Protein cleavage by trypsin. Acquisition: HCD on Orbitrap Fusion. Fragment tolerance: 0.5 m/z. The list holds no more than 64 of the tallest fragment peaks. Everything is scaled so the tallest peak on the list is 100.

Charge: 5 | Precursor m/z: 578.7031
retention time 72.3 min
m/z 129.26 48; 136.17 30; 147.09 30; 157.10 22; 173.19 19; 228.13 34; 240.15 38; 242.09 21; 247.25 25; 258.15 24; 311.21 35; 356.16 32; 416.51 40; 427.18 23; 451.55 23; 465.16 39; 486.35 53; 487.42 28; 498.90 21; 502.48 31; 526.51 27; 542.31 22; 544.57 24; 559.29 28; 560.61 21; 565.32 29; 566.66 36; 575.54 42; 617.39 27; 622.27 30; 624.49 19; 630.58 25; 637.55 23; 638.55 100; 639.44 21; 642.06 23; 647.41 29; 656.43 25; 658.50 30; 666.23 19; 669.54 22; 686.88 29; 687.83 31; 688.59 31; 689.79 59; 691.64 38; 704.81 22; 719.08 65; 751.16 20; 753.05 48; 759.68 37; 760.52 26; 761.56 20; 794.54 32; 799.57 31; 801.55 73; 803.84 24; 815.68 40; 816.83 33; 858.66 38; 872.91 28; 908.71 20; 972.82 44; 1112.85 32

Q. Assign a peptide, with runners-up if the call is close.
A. QMLHEIGREPTPEELAEKLAMPLEK [99%]

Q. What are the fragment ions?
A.
147.09 → y1
486.35 → y4
617.39 → y5
801.55 → y7
565.32 → y10^2
799.57 → y14^2
794.54 → y21^3
129.26 → y1-H2O
258.15 → y2-H2O
242.09 → b2-H2O
622.27 → b5-NH3 or y11^2
751.16 → y13^2 or b13-H2O^2
575.54 → p-H2O^5

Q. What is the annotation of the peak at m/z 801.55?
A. That's y7 at m/z 801.55, in other words the last 7 residues (LAMPLEK), charge 1+.

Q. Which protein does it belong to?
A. RNA polymerase sigma factor RpoD (rpoD, A0A2N9AYB8), residues 522 to 546.

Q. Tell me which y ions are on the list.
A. y1, y4, y5, y7, y10, y14 and y21.

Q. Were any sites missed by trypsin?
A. 2, after R8 and K18.